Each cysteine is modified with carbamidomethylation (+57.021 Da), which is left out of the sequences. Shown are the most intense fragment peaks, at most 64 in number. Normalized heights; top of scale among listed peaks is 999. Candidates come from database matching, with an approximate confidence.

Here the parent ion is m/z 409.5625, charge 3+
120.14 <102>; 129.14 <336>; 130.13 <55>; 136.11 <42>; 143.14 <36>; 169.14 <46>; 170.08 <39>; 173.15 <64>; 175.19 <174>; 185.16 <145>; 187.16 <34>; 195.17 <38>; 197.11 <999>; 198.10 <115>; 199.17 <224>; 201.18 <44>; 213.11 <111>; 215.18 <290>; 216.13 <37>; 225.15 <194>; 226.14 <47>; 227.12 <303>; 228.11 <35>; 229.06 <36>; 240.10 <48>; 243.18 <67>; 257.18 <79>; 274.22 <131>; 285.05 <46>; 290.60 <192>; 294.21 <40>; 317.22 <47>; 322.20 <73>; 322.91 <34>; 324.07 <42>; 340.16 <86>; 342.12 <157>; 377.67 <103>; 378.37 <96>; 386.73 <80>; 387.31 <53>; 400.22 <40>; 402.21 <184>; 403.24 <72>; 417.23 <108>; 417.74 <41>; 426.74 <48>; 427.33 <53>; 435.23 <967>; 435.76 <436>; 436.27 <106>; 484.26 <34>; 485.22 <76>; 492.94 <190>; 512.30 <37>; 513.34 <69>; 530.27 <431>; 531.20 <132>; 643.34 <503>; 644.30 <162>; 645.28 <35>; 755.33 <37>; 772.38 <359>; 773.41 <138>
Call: EIDPEIQKVR
Match probability: 0.90
Next best: ELDPEIQKVR, 0.05
I/L variants: identical fragment masses.
Modified residues: none; Chemical formula: C53H91N15O18
Ions assigned (first sequence):
175.19: y_1
215.18: y_5+++ or a_2
225.15: b_2-H2O
243.18: b_2
274.22: y_2
290.60: y_7+++
322.20: y_5++
340.16: b_6-H2O++ or b_3-H2O
377.67: y_6-H2O++
386.73: y_6++
402.21: y_3
435.23: y_7++
492.94: y_8++
512.30: y_4-H2O
530.27: y_4
531.20: y_4 isotope
643.34: y_5
644.30: y_5 isotope
772.38: y_6
773.41: y_6 isotope

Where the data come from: Species of origin: Homo sapiens. Sample conditions: material: cervical cytology cells (ThinPrep liquid-based sample); method: Orbitrap Fusion Lumos, DDA. Digestion was done with trypsin. The fragment scans are low resolution (about ±0.5 m/z).